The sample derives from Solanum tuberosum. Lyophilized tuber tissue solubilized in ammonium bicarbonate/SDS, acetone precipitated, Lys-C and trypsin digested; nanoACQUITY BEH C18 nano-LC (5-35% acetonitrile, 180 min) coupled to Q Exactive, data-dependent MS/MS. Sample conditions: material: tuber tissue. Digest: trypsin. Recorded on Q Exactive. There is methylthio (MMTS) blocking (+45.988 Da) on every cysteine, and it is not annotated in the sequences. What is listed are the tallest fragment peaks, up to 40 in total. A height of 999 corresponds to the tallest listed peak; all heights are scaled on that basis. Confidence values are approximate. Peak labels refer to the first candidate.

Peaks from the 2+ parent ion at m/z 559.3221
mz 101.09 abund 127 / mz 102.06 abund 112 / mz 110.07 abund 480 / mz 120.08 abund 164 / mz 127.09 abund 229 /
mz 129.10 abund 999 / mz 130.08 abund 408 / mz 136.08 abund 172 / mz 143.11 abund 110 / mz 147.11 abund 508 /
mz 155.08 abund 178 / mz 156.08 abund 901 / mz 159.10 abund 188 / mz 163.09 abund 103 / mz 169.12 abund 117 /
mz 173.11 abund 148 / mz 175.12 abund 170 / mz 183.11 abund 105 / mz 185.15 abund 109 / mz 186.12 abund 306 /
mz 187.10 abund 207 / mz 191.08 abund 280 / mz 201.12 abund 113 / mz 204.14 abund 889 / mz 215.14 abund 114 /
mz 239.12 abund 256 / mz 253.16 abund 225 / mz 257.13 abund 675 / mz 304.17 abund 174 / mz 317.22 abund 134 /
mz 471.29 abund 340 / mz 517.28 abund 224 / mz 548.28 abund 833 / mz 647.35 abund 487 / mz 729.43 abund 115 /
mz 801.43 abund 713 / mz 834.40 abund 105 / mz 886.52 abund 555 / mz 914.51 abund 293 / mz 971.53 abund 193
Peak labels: y1-H2O (129.10); imm. Y (136.08); y1 (147.11); y2-H2O (186.12); y2 (204.14); y3 (317.22); y5 (471.29); b4 (548.28); b5 (647.35); b7 (801.43); a8 (886.52); b8 (914.51); b9 (971.53)
Assignment: IRYDVPGLGK (0.99)
Precursor mass error: +0.5 ppm
Matched intensity: 51%
Backbone bonds with an ion: 5 of 9
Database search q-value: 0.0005
Order not shown by the fragments: I1-D4, P6-G7